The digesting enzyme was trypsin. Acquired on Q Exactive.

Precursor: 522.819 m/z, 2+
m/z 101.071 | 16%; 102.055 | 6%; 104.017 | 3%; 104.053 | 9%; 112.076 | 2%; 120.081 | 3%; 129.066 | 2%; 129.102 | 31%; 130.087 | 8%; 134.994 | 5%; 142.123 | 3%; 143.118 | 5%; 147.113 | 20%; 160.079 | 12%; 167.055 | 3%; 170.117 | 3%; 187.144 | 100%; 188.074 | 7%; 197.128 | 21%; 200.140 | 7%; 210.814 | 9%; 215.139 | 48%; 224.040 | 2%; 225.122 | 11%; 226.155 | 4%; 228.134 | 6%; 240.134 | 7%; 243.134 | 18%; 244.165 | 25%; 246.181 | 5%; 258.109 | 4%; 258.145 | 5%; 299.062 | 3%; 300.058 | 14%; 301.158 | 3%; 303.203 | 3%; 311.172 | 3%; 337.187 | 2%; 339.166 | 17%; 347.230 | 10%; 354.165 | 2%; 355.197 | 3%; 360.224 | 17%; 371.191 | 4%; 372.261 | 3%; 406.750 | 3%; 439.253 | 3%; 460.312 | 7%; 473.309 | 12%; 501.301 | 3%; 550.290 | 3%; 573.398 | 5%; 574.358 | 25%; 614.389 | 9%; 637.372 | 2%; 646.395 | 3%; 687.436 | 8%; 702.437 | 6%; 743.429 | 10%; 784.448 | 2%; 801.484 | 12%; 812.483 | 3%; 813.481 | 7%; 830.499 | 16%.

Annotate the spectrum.
- 101.071: imm. Q
- 102.055: imm. E
- 129.102: y1-H2O+
- 130.087: y1-NH3+
- 147.113: y1+
- 187.144: a2+
- 197.128: b2-H2O+
- 215.139: b2+
- 225.122: int. EI-H2O
- 243.134: int. EI
- 246.181: y2+
- 258.109: int. QE
- 347.230: y3+
- 371.191: int. LQE
- 406.750: y7-H2O++
- 460.312: y4+
- 573.398: y5+
- 702.437: y6+
- 812.483: y7-H2O+
- 830.499: y7+

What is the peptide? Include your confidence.
TLQEILTVK
Assignment confidence: secure, 99%
Runners-up: none in contention

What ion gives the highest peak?
The ion a2+ gives the peak at m/z 187.144; it corresponds to the first 2 residues (TL), charge 1+, minus CO.

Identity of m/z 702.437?
The ion observed at m/z 702.437 is y6+. It represents the last 6 residues (EILTVK), charge 1+.

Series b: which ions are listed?
b2.